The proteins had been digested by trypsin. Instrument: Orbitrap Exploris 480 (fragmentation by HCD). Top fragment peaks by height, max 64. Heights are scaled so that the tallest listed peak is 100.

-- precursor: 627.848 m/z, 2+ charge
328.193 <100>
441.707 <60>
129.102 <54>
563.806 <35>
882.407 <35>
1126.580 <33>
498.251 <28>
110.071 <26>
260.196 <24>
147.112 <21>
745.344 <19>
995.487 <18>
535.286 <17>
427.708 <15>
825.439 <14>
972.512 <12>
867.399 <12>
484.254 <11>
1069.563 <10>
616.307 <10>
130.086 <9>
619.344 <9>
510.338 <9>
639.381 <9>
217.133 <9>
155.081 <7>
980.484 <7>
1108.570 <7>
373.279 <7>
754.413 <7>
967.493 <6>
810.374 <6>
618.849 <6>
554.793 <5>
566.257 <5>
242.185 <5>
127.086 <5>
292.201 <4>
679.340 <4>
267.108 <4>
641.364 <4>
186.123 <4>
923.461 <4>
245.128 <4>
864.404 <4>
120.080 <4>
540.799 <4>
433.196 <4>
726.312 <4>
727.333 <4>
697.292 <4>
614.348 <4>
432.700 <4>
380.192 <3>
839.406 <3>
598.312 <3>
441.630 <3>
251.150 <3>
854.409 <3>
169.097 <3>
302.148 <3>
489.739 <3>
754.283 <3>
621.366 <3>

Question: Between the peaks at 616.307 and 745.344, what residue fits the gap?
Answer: Difference 129.037, in line with glutamate (E) (residue mass 129.043).

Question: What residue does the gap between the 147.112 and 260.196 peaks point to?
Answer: Taking the difference yields 113.084, in agreement with leucine or isoleucine (L/I), residue mass 113.084.

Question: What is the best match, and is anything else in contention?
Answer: KGPFADEHLLK 0.90

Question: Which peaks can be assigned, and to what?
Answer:
147.112  y1
260.196  y2
373.279  y3
510.338  y4
639.381  y5
754.413  y6
825.439  y7
972.512  y8
1069.563  y9
535.286  y9++
1126.580  y10
186.123  b2
616.307  b6
745.344  b7
882.407  b8
441.707  b8++
995.487  b9
498.251  b9++
1108.570  b10
554.793  b10++
129.102  y1-H2O
130.086  y1-NH3
242.185  y2-H2O
621.366  y5-H2O
169.097  b2-NH3
484.254  b5-NH3
727.333  b7-H2O
864.404  b8-H2O
432.700  b8-H2O++
433.196  b8-NH3++
489.739  b9-NH3++
854.409  a8
967.493  a9
127.086  int(GP-CO)
155.081  int(GP)
217.133  int(PF-CO)
245.128  int(PF)
251.150  int(HL)
267.108  int(EH)
302.148  int(GPF)
380.192  int(EHL)
697.292  int(PFADEH)
110.071  immonium H
120.080  immonium F

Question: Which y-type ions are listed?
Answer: y1, y2, y3, y4, y5, y6, y7, y8, y9 and y10.